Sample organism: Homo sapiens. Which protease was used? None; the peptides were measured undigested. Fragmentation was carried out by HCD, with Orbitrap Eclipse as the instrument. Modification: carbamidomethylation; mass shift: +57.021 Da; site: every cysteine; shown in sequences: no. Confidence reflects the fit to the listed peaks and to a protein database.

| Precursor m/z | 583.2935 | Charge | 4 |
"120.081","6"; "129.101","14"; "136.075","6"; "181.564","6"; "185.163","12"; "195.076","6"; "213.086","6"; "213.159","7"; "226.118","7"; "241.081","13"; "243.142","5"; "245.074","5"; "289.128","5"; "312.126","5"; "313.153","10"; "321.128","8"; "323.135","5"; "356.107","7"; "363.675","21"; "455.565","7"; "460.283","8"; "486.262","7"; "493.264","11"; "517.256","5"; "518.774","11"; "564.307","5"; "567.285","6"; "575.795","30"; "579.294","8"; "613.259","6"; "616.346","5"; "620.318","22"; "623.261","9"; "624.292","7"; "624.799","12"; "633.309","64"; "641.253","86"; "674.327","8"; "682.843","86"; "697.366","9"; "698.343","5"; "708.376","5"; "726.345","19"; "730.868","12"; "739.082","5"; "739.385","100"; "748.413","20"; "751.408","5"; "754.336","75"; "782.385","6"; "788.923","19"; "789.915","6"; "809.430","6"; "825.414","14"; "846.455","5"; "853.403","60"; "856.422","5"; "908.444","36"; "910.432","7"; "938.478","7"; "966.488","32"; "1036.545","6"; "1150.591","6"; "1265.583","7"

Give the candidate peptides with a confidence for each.
(pyro)-QEDERIVLVDNKCKCARIT
Conf.: 0.99

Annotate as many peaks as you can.
460.283 is y4 | 620.318 is y5 | 748.413 is y6 | 908.444 is y7 | 1036.545 is y8 | 518.774 is y8^2 | 1150.591 is y9 | 575.795 is y9^2 | 633.309 is y10^2 | 682.843 is y11^2 | 455.565 is y11^3 | 739.385 is y12^2 | 493.264 is y12^3 | 788.923 is y13^2 | 697.366 is y17^3 | 241.081 is b2 | 356.107 is b3 | 641.253 is b5 | 321.128 is b5^2 | 754.336 is b6 | 853.403 is b7 | 966.488 is b8 | 624.292 is b15^3 | 567.285 is y9-NH3^2 | 624.799 is y10-NH3^2 | 674.327 is y11-NH3^2 | 730.868 is y12-NH3^2 | 312.126 is b5-H2O^2 | 213.086 is a2 | 613.259 is a5 | 726.345 is a6 | 825.414 is a7 | 185.163 is internal-IV-CO | 213.159 is internal-IV

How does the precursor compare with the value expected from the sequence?
The m/z should be 583.2952 in theory, so the error is -3.0 ppm.

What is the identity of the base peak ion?
That peak, m/z 739.385, is y12^2: the last 12 residues (LVDNKCKCARIT), charge 2+.

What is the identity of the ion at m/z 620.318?
The identity of the m/z 620.318 peak is y5: the last 5 residues (CARIT), charge 1+.

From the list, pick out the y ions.
y4, y5, y6, y7, y8, y9, y10, y11, y12, y13 and y17.